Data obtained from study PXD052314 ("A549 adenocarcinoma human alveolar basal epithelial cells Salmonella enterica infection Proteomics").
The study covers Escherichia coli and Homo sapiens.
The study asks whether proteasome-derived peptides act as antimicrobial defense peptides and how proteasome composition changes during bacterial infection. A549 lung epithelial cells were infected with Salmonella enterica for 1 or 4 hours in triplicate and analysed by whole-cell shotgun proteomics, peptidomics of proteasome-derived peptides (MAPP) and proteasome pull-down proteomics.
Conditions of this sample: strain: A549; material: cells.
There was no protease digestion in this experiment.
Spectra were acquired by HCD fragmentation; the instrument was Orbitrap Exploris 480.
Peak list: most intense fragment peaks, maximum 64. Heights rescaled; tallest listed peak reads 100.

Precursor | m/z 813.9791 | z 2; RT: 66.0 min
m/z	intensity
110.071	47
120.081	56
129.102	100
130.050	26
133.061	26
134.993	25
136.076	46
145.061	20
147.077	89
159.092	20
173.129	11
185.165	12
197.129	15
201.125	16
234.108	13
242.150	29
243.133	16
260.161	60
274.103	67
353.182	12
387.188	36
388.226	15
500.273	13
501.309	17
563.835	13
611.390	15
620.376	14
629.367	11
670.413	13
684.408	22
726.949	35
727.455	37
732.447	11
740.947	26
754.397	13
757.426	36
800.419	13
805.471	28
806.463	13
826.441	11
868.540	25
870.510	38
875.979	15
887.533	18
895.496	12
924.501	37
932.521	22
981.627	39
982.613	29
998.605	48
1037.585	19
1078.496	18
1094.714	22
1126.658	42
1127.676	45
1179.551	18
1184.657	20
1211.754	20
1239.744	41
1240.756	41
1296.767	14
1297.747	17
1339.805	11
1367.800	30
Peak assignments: y1 = 147.077, b3 = 274.103, y2 = 260.161, b9 = 998.605, y10 = 1127.676, b10 = 1126.658, b11 13C = 1240.756, b11 = 1239.744, b8 = 870.510, b7 = 757.426, b4 = 387.188, b13 = 1367.800, y2-18 = 242.150, precursor-17^2 = 805.471, y1-17 = 130.050, b14^2 = 740.947, b13^2 = 684.408, b2 = 145.061, a11 = 1211.754, y5 = 501.309, y2-17 = 243.133, y4 = 388.226, b11^2 = 620.376, b12 = 1296.767, b10^2 = 563.835, b5 = 500.273, y6 = 629.367, a13 = 1339.805
Likeliest peptide: SGELLTRLKQIGALQ, probability 0.99
Modified residues: none
Precursor mass error: -1.7 ppm
Matched intensity: 50%
Bond coverage: 12 of 14
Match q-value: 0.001
Measured neutral mass: 1625.944 Da